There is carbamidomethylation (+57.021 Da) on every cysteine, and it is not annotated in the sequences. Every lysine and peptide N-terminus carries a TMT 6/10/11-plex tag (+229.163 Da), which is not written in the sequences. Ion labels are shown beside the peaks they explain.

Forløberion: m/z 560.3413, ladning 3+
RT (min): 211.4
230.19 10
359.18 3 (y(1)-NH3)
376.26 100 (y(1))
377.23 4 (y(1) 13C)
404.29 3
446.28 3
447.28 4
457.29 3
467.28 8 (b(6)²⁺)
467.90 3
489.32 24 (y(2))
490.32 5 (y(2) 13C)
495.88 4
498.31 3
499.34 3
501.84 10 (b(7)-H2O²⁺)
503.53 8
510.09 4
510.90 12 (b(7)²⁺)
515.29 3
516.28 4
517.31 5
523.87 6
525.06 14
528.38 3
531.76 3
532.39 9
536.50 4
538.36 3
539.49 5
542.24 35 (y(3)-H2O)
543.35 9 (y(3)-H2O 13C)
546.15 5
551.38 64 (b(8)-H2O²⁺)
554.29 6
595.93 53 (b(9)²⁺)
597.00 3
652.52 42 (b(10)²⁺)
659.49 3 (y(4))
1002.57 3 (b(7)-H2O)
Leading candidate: TFDINLSVALK
Confidence in the match: 80%
Other possibilities: something else (20%)

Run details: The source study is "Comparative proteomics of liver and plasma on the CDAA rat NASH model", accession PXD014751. Origin (species): Rattus norvegicus. Experimental condition: strain: Han Wistar (RjHan:WI); time: 12 weeks on diet; diet: CDAA and CSAA animals mixed in one TMT plex. Proteins were digested with trypsin. Recorded with CID fragmentation (instrument: Orbitrap Fusion Lumos). Fragment m/z values are accurate only to about 0.5.